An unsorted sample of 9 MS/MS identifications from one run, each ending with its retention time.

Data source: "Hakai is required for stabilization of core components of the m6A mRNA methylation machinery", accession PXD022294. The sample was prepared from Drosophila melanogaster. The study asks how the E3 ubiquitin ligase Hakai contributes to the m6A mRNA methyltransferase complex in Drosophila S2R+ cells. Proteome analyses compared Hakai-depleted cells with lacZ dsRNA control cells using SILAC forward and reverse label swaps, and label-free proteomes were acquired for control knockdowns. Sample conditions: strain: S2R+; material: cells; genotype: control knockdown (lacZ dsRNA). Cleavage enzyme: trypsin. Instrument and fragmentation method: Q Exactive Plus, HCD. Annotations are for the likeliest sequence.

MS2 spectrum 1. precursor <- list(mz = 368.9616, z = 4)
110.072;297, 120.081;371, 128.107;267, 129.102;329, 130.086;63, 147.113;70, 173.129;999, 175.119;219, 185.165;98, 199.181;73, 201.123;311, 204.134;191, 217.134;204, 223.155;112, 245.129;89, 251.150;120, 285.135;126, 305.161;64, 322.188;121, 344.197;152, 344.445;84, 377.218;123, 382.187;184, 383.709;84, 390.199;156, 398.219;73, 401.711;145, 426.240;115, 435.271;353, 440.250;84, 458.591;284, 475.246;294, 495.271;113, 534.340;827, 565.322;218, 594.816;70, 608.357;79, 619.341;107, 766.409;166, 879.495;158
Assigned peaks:
147.11 → y(1) +K
204.13 → y(2) +G
390.20 → y(4) +GE
619.34 → y(6) +TK
766.41 → y(7) +F
383.71 → y(7)^2
879.50 → y(8) +L
440.25 → y(8)^2
565.32 → y(10)^2 +HI
377.22 → y(10)^3
426.24 → y(11)^3 +F
458.59 → y(12)^3 +P
344.20 → b(3) +VPF
129.10 → y(1)-H2O
130.09 → y(1)-NH3
382.19 → internal-PFH
398.22 → internal-FHI
495.27 → internal-PFHI
608.36 → internal-PFHIL
110.07 → immonium H
120.08 → immonium F
Match: VPFHILFTKGEGK
Certainty: 0.99
Could also be: n/a
Retention time: 117.6 min

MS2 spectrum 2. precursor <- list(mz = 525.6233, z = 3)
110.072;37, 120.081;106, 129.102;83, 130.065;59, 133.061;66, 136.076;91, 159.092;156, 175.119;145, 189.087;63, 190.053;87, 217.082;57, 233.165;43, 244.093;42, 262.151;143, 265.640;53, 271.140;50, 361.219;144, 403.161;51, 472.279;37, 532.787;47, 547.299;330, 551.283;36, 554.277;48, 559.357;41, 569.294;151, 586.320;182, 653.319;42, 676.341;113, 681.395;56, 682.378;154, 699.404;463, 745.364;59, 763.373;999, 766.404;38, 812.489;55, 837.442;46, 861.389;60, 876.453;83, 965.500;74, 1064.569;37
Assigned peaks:
175.12 → y(1) +R
262.15 → y(2) +S
361.22 → y(3) +V
547.30 → y(4) +W
676.34 → y(5) +E
763.37 → y(6) +S
876.45 → y(7) +I
472.28 → b(4)
586.32 → b(5) +N
699.40 → b(6) +L
812.49 → b(7) +I
265.64 → y(4)-NH3^2
745.36 → y(6)-H2O
569.29 → b(5)-NH3
681.40 → b(6)-H2O
682.38 → b(6)-NH3
189.09 → internal-SE-CO
217.08 → internal-SE
403.16 → internal-SEW
159.09 → immonium W
Match: KETLNLISEWVSR
Certainty: 0.99
Could also be: n/a
Retention time: 170.4 min

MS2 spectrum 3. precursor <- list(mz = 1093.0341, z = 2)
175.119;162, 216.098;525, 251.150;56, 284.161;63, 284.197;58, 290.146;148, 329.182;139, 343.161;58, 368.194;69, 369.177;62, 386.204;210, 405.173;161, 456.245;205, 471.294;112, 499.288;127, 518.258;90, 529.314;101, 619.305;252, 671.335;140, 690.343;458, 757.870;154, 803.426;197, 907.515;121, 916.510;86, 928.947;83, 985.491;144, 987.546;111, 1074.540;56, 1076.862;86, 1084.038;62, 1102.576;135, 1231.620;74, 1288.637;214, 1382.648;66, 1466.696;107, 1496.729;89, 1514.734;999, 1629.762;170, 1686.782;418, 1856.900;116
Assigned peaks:
175.12 → y(1) +R
290.15 → y(2) +D
405.17 → y(3) +D
518.26 → y(4) +I
619.31 → y(5) +T
690.34 → y(6) +A
803.43 → y(7) +I
916.51 → y(8) +L
987.55 → y(9) +A
1102.58 → y(10) +D
1231.62 → y(11) +E
1288.64 → y(12) +G
1514.73 → y(14) +PE
757.87 → y(14)^2
1629.76 → y(15) +D
1686.78 → y(16) +G
1856.90 → y(18) +GL
928.95 → y(18)^2
985.49 → y(19)^2 +I
216.10 → b(2) +SQ
329.18 → b(3) +I
386.20 → b(4) +G
499.29 → b(5) +L
671.34 → b(7) +GD
1382.65 → b(14)
1496.73 → y(14)-H2O
368.19 → b(4)-H2O
369.18 → b(4)-NH3
471.29 → a(5)
1084.04 → precursor-H2O^2
284.20 → internal-IGL
343.16 → internal-GLGD
Match: SQIGLGDPEGEDALIATIDDR
Certainty: 0.99
Could also be: n/a
Retention time: 192.5 min

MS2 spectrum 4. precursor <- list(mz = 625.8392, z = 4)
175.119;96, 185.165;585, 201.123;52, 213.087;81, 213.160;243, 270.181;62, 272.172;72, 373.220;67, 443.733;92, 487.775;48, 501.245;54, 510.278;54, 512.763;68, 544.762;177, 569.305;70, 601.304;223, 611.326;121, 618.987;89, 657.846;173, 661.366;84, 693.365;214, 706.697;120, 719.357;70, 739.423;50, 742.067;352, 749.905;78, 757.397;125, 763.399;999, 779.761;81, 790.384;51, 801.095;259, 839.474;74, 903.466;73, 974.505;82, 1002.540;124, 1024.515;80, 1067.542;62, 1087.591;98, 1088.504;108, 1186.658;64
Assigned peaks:
175.12 → y(1) +R
272.17 → y(2) +P
373.22 → y(3) +T
510.28 → y(4) +H
611.33 → y(5) +T
739.42 → y(6) +K
443.73 → y(7)^2 +M(ox)
501.25 → y(8)^2 +D
544.76 → y(9)^2 +S
601.30 → y(10)^2 +I
657.85 → y(11)^2 +L
693.37 → y(12)^2 +A
749.91 → y(13)^2 +L
706.70 → y(18)^3
763.40 → y(20)^3 +GI
801.10 → y(21)^3 +L
213.16 → b(2) +VL
270.18 → b(3) +G
839.47 → b(8)
1002.54 → b(9) +Y
1186.66 → b(11) +LA
1024.52 → y(9)-CH4SO
512.76 → y(9)-CH4SO^2
569.31 → y(10)-CH4SO^2
661.37 → y(12)-CH4SO^2
185.17 → a(2)
201.12 → internal-IS
Match: VLGIGRNEYLALISDM(ox)KTHTPR
Certainty: 0.99
Could also be: n/a
Retention time: 142.6 min

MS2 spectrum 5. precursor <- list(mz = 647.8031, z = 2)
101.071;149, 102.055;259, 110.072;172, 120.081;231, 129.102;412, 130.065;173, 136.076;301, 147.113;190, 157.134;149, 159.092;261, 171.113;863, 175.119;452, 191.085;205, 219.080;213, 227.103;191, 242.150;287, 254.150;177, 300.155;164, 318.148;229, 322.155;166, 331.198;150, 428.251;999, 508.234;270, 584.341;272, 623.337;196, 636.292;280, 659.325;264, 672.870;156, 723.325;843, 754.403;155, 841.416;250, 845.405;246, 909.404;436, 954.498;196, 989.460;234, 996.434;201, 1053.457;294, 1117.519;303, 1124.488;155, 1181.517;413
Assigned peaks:
175.12 → y(1) +R
322.16 → y(2) +M(ox)
508.23 → y(3) +W
636.29 → y(4) +Q
723.33 → y(5) +S
909.40 → y(6) +W
996.43 → y(7) +S
1053.46 → y(8) +G
1124.49 → y(9) +A
1181.52 → y(10) +G
171.11 → b(2) +IG
242.15 → b(3) +A
659.33 → y(5)-CH4SO
845.41 → y(6)-CH4SO
989.46 → y(8)-CH4SO
1117.52 → y(10)-CH4SO
101.07 → immonium Q
159.09 → immonium W
Match: IGAGSWSQWM(ox)R
Certainty: 0.99
Could also be: n/a
Retention time: 120.7 min

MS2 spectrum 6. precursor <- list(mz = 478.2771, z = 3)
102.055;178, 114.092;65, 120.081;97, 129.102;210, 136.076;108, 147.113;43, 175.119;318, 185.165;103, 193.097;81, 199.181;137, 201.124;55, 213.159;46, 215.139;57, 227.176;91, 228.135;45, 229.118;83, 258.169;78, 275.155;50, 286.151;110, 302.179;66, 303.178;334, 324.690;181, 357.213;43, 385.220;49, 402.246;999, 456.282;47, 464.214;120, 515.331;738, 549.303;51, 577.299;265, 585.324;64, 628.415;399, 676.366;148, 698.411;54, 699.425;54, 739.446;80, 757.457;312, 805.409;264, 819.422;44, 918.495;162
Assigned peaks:
175.12 → y(1) +R
303.18 → y(2) +Q
402.25 → y(3) +V
515.33 → y(4) +L
258.17 → y(4)^2
628.42 → y(5) +L
757.46 → y(6) +E
464.21 → b(4)
577.30 → b(5) +I
676.37 → b(6) +V
805.41 → b(7) +E
918.50 → b(8) +L
286.15 → y(2)-NH3
385.22 → y(3)-NH3
739.45 → y(6)-H2O
193.10 → a(2)
549.30 → a(5)
185.17 → internal-IV-CO
199.18 → internal-LL-CO
201.12 → internal-DI-CO
213.16 → internal-IV
227.18 → internal-LL
228.14 → internal-VQ
229.12 → internal-DI
357.21 → internal-KDI
456.28 → internal-KDIV
102.06 → immonium E
136.08 → immonium Y
Match: GYKDIVELLVQR
Certainty: 0.99
Could also be: n/a
Retention time: 186.6 min

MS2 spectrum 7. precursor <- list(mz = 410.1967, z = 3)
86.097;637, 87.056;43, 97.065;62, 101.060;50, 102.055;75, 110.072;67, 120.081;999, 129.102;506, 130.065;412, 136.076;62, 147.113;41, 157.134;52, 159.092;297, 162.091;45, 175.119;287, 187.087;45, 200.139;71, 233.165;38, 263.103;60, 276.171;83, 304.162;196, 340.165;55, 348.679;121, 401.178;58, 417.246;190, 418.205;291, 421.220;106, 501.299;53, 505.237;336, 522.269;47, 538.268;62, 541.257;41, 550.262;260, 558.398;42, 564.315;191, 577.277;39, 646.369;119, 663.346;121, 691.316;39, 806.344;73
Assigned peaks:
175.12 → y(1) +R
304.16 → y(2) +E
418.21 → y(3) +N
505.24 → y(4) +S
691.32 → y(5) +W
806.34 → y(6) +D
541.26 → y(8)^2 +KF
276.17 → b(2) +FK
538.27 → b(4) +FD
401.18 → y(3)-NH3
263.10 → internal-FD
577.28 → internal-KFDW
87.06 → immonium N
102.06 → immonium E
120.08 → immonium F
159.09 → immonium W
Match: FKFDWSNER
Certainty: 0.99
Could also be: n/a
Another precursor seems to contribute: RTYELFLER (3+, m/z 409.56): y(3) 417.25, b(3) 421.22, b(4) 550.26, y(4) 564.32, b(5) 663.35
Retention time: 114.7 min

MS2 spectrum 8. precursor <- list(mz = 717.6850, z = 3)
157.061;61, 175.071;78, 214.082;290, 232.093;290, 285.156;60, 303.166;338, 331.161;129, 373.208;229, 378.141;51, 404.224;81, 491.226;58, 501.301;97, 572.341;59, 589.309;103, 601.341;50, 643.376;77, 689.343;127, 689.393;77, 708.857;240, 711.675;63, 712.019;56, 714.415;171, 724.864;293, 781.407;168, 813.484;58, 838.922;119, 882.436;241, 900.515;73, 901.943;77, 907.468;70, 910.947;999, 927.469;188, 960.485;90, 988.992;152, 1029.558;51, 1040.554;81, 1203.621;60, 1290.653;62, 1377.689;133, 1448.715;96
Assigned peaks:
373.21 → y(3) +PEK
501.30 → y(4) +K
572.34 → y(5) +A
643.38 → y(6) +A
714.42 → y(7) +A
813.48 → y(8) +V
900.52 → y(9) +S
1029.56 → y(10) +E
1203.62 → y(12) +SS
1290.65 → y(13) +S
1377.69 → y(14) +S
689.34 → y(14)^2
1448.72 → y(15) +A
724.86 → y(15)^2
781.41 → y(16)^2 +I
838.92 → y(17)^2 +D
882.44 → y(18)^2 +S
910.95 → y(19)^2 +G
960.49 → y(20)^2 +V
988.99 → y(21)^2 +G
175.07 → b(2) +SS
232.09 → b(3) +G
331.16 → b(4) +V
901.94 → y(19)-H2O^2
157.06 → b(2)-H2O
214.08 → b(3)-H2O
303.17 → a(4)
711.68 → precursor-H2O^3
Match: SSGVGSDIASSSSESVAAAKPEK
Certainty: 0.99
Could also be: n/a
Retention time: 80.9 min

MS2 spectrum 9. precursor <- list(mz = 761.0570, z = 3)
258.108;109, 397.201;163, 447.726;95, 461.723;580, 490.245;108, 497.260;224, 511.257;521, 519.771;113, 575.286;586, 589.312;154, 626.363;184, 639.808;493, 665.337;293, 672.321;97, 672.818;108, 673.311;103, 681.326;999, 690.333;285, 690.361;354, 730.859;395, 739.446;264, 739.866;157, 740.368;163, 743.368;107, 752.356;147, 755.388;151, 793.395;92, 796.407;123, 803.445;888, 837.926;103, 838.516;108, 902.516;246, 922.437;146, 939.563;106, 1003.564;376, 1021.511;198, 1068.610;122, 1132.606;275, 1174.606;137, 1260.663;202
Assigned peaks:
490.25 → y(4)
589.31 → y(5) +V
690.36 → y(6) +T
803.45 → y(7) +I
902.52 → y(8) +V
1003.56 → y(9) +T
1132.61 → y(10) +E
1260.66 → y(11) +Q
665.34 → b(5)
793.40 → b(6) +Q
397.20 → b(6)^2
922.44 → b(7) +E
461.72 → b(7)^2
1021.51 → b(8) +V
511.26 → b(8)^2
575.29 → b(9)^2 +Q
639.81 → b(10)^2 +E
690.33 → b(11)^2 +T
739.87 → b(12)^2 +V
796.41 → b(13)^2 +I
626.36 → y(6)-CH4SO
739.45 → y(7)-CH4SO
838.52 → y(8)-CH4SO
939.56 → y(9)-CH4SO
1068.61 → y(10)-CH4SO
681.33 → b(11)-H2O^2
730.86 → b(12)-H2O^2
837.93 → b(14)-H2O^2
755.39 → precursor-NH3^3
258.11 → internal-QE
740.37 → b(12)^2 M+1
Match: EREIHQEVQETVITVM(ox)APR
Certainty: 0.99
Could also be: n/a
Retention time: 106.4 min